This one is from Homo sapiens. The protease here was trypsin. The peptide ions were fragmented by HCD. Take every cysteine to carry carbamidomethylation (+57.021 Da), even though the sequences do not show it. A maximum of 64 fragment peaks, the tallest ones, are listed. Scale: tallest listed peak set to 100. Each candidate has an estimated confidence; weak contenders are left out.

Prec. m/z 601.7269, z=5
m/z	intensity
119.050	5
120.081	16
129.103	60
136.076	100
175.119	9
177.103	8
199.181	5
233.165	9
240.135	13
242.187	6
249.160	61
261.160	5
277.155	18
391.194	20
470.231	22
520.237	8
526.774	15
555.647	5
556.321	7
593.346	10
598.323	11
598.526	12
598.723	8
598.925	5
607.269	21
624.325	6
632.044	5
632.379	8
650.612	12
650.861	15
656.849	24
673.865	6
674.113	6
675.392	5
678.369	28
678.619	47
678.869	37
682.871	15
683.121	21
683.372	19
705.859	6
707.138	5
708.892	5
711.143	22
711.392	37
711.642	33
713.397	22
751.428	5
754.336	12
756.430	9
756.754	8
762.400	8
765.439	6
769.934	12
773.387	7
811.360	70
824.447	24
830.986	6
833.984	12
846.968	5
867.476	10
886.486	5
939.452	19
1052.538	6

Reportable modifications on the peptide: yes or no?
No, there is none to report.

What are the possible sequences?
1. YLEKGFEDEVKKLLLFLKGFSESER (confidence 0.99)

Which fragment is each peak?
120.08: Imm-F, 136.08: Imm-Y, 175.12: y1+, 233.17: int LF-CO, 242.19: int KL, 249.16: a2+, 261.16: int LF, 277.16: b2+, 391.19: y3+, 470.23: y8++, 520.24: y4+, 526.77: y9++, 556.32: y14+++, 598.32: parent-NH3^5, 598.53: parent-NH3^5 isotope, 598.72: parent-NH3^5 2nd isotope, 598.93: parent-NH3^5 3rd isotope, 607.27: y5+, 632.04: y16+++, 632.38: y16+++ isotope, 656.85: y11++, 713.40: y12++, 754.34: y6+, 769.93: y13++, 811.36: y7+, 824.45: y21+++, 833.98: y14++, 846.97: b14++, 939.45: y8+, 1052.54: y9+